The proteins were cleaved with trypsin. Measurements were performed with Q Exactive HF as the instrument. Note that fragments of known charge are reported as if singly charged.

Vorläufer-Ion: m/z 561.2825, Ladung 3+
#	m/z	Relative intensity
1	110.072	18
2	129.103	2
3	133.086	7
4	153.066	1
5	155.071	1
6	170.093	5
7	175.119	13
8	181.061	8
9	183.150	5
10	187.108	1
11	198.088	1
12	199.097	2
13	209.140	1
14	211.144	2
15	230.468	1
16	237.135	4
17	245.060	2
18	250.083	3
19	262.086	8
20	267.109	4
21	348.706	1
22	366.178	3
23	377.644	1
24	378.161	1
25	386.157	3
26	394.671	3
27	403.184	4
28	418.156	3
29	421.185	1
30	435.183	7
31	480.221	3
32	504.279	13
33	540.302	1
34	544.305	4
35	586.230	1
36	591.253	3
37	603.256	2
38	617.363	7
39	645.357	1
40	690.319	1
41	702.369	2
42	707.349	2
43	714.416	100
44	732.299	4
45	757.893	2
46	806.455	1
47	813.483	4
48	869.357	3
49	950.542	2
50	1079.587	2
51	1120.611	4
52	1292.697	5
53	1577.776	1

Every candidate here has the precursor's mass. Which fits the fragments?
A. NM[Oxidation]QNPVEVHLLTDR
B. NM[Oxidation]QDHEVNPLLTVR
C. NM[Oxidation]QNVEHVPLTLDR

Best fit: C
Per candidate, the matched b and y ions number 5 for A, 3 for B and 14 for C.

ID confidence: confident
Ion assignments: [(110.072, "immonium H"), (175.119, "y1"), (183.150, "internal PL-28"), (198.088, "b2-64"), (209.140, "internal HV-28"), (211.144, "internal PL"), (237.135, "internal HV"), (245.060, "b2-17"), (262.086, "b2"), (267.109, "internal EH"), (348.706, "y6-18^2+"), (366.178, "internal VEH"), (435.183, "b7^2+"), (480.221, "internal NVEH"), (504.279, "y4"), (540.302, "y9^2+"), (586.230, "b5-17"), (603.256, "b5"), (617.363, "y5"), (702.369, "y12-17^2+"), (714.416, "y6"), (732.299, "b6"), (813.483, "y7"), (869.357, "b7"), (950.542, "y8"), (1079.587, "y9"), (1292.697, "y11")]